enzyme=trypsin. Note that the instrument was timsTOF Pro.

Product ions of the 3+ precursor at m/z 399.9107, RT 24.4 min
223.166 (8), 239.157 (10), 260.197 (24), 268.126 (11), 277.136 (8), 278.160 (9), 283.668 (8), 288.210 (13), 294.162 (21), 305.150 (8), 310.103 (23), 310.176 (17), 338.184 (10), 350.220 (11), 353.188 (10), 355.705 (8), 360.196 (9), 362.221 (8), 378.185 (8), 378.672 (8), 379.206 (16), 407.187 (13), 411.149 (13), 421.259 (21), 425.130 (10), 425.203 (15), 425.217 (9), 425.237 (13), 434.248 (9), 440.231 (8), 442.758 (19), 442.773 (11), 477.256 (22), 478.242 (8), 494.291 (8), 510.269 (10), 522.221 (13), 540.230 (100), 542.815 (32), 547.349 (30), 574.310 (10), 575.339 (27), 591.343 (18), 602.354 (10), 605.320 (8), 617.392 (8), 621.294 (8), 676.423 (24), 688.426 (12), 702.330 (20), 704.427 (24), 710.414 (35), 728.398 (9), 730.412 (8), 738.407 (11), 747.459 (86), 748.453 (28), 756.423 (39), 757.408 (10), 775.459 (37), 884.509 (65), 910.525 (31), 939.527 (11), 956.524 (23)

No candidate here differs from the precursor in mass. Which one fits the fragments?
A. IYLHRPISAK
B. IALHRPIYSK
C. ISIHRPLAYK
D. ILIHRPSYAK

C - ISIHRPLAYK. Compare the matched b and y ions: 1 for A, 2 for B, 8 for C and 1 for D.

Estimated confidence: 0.99
Peak assignments:
310.176,y2
338.184,int(SIH)
434.248,y7-NH3²⁺
442.758,y7²⁺
494.291,y4
542.815,y9²⁺
591.343,y5
676.423,a6
704.427,b6
730.412,y6-NH3
747.459,y6
884.509,y7